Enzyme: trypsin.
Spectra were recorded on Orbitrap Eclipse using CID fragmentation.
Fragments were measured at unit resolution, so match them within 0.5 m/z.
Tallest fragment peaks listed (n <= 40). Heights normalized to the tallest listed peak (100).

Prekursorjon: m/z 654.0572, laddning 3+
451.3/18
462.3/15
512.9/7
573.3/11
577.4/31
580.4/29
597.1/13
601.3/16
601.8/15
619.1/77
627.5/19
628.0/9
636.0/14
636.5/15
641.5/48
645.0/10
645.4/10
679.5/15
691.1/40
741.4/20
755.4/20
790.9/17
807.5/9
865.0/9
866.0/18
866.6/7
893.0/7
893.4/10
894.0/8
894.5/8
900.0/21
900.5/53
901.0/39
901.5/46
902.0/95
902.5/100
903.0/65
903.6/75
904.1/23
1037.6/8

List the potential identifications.
(+304.21)-K(+304.21)GETEQVEK(+304.21) (confidence 0.99)

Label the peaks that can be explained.
- 451.3: y1
- 462.3: b3++
- 512.9: b4++
- 577.4: b5++
- 580.4: y2
- 641.5: b6++
- 679.5: y3
- 691.1: b7++
- 755.4: b8++
- 807.5: y4
- 1037.6: y6